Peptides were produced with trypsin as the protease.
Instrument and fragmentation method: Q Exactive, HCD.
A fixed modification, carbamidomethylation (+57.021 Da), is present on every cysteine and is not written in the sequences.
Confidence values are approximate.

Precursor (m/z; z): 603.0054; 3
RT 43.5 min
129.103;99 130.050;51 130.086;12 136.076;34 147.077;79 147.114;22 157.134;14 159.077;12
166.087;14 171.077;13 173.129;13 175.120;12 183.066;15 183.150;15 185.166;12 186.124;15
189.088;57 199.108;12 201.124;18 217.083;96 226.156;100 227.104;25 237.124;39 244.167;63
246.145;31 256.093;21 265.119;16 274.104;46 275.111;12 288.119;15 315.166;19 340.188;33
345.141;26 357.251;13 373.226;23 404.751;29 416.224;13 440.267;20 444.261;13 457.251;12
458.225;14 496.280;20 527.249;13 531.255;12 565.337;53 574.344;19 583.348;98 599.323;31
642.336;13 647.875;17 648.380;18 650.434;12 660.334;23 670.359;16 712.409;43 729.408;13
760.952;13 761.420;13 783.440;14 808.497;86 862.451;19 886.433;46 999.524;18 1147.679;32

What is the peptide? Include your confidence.
SEAPKFPEIPKPELPK [99%]

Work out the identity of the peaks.
226.16: y2-H2O; 129.10: y1-H2O; 583.35: y5; 217.08: b2; 808.50: y7; 244.17: y2; 189.09: a2; 565.34: y5-H2O; 886.43: b8; 712.41: internal-PKFPEI; 340.19: internal-PEI; 1147.68: y10; 599.32: internal-PKFPE; 404.75: y7^2; 660.33: b6; 373.23: internal-PKF; 147.11: y1; 574.34: y10^2; 999.52: b9; 648.38: y11^2 13C; 647.88: y11^2; 288.12: b3; 444.26: internal-APKF; 357.25: y3; 130.09: y1-NH3

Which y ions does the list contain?
y1, y2, y3, y5, y7, y10 and y11.